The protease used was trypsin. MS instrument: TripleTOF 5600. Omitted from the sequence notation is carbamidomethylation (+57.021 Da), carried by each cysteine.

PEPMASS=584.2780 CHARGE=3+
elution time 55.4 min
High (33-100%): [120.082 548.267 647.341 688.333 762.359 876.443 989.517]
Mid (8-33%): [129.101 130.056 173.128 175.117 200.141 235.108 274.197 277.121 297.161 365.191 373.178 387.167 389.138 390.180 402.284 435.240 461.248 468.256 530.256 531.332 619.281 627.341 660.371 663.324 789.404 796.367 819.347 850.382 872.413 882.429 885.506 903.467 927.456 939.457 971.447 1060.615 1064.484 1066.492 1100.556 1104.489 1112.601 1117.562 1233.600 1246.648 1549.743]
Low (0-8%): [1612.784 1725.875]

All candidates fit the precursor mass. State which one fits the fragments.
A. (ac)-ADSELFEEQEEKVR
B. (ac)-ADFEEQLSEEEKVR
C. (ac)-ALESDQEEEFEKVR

B

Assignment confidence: 0.99
Fragment ions: {"175.117": "y1", "402.284": "y3", "531.332": "y4", "660.371": "y5", "789.404": "y6", "876.443": "y7", "989.517": "y8", "1246.648": "y10", "688.333": "y11(2+)", "1100.556": "y9-NH3", "120.082": "F immonium"}